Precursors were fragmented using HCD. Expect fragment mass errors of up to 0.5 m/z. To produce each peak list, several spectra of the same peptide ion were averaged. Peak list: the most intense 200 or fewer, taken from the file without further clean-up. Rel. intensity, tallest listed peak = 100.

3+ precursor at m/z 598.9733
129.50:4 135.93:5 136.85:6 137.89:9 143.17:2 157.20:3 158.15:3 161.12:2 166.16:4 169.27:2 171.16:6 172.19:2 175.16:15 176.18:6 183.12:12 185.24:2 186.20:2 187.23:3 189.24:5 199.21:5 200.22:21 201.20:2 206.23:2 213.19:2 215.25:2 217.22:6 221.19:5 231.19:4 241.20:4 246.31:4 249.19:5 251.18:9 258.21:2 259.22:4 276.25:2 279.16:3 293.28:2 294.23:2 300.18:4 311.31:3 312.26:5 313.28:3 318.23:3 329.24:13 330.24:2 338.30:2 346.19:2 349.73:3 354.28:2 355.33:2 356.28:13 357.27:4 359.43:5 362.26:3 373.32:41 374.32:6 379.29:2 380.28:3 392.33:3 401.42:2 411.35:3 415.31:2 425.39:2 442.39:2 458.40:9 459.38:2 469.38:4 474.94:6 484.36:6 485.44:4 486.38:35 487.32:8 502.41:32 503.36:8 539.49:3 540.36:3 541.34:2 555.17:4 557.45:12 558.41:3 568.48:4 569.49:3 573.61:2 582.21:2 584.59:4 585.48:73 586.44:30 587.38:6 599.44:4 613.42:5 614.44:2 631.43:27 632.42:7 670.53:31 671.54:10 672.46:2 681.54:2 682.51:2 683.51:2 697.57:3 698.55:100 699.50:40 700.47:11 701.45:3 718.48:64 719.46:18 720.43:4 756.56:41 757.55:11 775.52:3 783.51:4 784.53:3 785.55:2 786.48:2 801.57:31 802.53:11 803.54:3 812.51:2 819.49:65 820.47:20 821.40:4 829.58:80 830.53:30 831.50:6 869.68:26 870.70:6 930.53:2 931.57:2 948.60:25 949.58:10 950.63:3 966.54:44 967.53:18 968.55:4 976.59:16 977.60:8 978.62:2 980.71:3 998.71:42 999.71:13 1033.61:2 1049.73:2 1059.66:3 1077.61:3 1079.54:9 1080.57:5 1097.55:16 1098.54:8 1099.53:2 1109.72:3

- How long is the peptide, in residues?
  Its length is 15 residues.

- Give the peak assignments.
  175.16,y1
329.24,a3
355.33,y3-H2O
356.28,y3-NH3
373.32,y3
374.32,y3 13C
458.40,a4
469.38,b4-NH3
486.38,b4
487.32,b4 13C
502.41,y4
503.36,y4 13C
557.45,a5
585.48,b5
586.44,b5 13C
613.42,y5-H2O
631.43,y5
632.42,y5 13C
670.53,a6
681.54,b6-NH3
698.55,b6
699.50,b6 13C
718.48,y6
719.46,y6 13C
819.49,y7
820.47,y7 13C
829.58,b7
830.53,b7 13C
966.54,y8
967.53,y8 13C
976.59,b8
977.60,b8 13C
1077.61,b9
1079.54,y9-H2O
1097.55,y9
1098.54,y9 13C

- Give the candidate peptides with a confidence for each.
  RSLEVIMFTSEEPTR, 99%